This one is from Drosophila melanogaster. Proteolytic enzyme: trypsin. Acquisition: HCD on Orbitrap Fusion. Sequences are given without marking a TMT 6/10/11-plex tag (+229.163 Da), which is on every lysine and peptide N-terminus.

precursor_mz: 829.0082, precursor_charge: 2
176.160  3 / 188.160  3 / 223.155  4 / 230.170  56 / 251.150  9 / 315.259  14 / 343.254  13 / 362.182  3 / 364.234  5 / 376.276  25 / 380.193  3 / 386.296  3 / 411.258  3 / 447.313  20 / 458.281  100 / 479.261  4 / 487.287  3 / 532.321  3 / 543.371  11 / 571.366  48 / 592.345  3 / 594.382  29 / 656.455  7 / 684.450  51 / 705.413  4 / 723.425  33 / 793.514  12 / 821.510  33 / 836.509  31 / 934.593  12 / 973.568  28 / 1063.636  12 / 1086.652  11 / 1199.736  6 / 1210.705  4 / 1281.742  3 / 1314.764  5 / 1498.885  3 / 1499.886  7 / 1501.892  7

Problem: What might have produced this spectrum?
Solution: IDILHLEFAK, 99%

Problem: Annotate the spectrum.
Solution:
mz,ion
223.155,LH-CO internal
230.170,intact tag
251.150,LH internal
315.259,a1
343.254,b1
362.182,HLE-H2O internal
364.234,ILH internal
376.276,y1
380.193,HLE internal
411.258,b5 2+
447.313,y2
458.281,b2
479.261,DILH internal
487.287,y6 2+
532.321,b7 2+
543.371,a3
571.366,b3
594.382,y3
656.455,a4
684.450,b4
705.413,y4-H2O
723.425,y4
793.514,a5
821.510,b5
836.509,y5
934.593,b6
973.568,y6
1063.636,b7
1086.652,y7
1199.736,y8
1210.705,b8
1281.742,b9
1314.764,y9

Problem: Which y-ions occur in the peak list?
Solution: y1, y2, y3, y4, y5, y6, y7, y8 and y9.

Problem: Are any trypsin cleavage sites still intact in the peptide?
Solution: None were missed.